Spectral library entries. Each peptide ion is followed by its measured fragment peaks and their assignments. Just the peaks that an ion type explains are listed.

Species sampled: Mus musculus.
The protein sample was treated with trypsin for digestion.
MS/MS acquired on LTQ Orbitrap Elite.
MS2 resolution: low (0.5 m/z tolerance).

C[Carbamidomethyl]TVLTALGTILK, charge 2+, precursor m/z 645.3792
234.17	6	a2
244.19	10	b2-H2O
260.30	9	y2
262.22	16	b2
343.27	34	b3-H2O
361.35	38	b3
474.42	38	b4 or y4
531.52	82	y5
532.70	13	y5 M+1
575.46	17	b5
627.59	27	y6-NH3
628.39	29	b6-H2O
629.44	8	b6-H2O M+1
636.47	47	prec-H2O^2
715.75	38	y7
716.91	10	y7 M+1
731.65	5	a7
741.66	8	b7-H2O
759.60	6	b7
816.64	100	y8
929.68	60	y9
930.83	20	y9 M+1
1012.81	6	b10-H2O
1028.93	32	y10
1029.91	11	y10 M+1
1143.88	16	b11
Confidence in the match: 99%